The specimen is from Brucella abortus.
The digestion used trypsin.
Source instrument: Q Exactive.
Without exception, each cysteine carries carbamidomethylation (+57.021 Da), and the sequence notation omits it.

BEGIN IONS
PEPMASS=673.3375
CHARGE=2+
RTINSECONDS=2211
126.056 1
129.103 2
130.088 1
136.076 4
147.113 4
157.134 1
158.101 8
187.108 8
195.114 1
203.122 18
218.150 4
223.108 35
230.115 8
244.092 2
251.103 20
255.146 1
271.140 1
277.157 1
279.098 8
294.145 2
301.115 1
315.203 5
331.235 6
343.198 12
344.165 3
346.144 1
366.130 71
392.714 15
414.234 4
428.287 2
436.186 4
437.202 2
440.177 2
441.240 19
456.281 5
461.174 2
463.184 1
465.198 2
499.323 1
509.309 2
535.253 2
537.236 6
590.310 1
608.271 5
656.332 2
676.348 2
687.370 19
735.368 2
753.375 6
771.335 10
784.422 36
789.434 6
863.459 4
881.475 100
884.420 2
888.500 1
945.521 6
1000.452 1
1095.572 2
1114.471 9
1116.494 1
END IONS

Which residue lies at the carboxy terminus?
K (lysine).

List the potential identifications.
* SYDVPPPGGESLK | 99%

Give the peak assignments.
129.103 -> y1-H2O | 130.088 -> y1-NH3 | 136.076 -> Imm-Y | 147.113 -> y1 | 195.114 -> internal PP | 223.108 -> a2 | 244.092 -> internal GGE | 251.103 -> b2 | 279.098 -> internal YD | 366.130 -> b3 | 392.714 -> y8^2 | 437.202 -> a4 | 441.240 -> y9^2 | 465.198 -> b4 | 535.253 -> internal PPPGGE | 590.310 -> y6 | 687.370 -> y7 | 784.422 -> y8 | 863.459 -> y9-H2O | 881.475 -> y9 | 1095.572 -> y11

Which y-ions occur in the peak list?
y1, y6, y7, y8, y9 and y11.

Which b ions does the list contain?
b2, b3 and b4.

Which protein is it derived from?
2,3-bisphosphoglycerate-dependent phosphoglycerate mutase (gpmA, Q576R3), residues 117 to 129.